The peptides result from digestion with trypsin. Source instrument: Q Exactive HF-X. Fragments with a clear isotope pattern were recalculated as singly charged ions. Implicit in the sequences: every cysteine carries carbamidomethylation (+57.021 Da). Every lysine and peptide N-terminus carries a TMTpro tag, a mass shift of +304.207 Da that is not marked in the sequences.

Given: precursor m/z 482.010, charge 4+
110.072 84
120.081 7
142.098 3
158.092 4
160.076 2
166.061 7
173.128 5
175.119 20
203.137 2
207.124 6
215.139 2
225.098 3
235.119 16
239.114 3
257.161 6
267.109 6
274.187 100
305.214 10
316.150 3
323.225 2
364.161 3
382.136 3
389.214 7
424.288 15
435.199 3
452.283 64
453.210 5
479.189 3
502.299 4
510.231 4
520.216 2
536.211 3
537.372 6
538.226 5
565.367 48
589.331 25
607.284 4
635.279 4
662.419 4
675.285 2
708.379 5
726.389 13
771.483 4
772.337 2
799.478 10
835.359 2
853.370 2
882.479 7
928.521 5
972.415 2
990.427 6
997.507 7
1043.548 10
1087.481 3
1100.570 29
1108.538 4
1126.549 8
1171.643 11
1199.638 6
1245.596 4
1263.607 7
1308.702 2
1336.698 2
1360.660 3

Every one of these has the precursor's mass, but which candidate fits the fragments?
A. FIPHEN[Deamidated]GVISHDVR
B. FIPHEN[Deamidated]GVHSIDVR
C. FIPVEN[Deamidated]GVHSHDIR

Answer: B

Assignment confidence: secure
Assignments: 110.072: imm. H; 120.081: imm. F; 158.092: y1-NH3; 175.119: y1; 207.124: internal PH-CO; 225.098: internal HS; 235.119: internal PH; 239.114: internal HE-CO; 257.161: y2-NH3; 267.109: internal HE; 274.187: y2; 305.214: whole tag; 316.150: internal SID; 364.161: internal PHE; 382.136: internal HEN[Deamidated]; 389.214: y3; 424.288: a1; 452.283: b1; 453.210: internal HSID; 479.189: internal PHEN[Deamidated]; 502.299: y4; 536.211: internal PHEN[Deamidated]G; 537.372: a2; 565.367: b2; 589.331: y5; 635.279: internal PHEN[Deamidated]GV; 662.419: b3; 708.379: y6-H2O; 726.389: y6; 771.483: a4; 799.478: b4; 882.479: y8; 928.521: b5; 997.507: y9; 1043.548: b6; 1100.570: b7; 1108.538: y10-H2O; 1126.549: y10; 1171.643: a8; 1199.638: b8; 1245.596: y11-H2O; 1263.607: y11; 1308.702: a9; 1336.698: b9; 1360.660: y12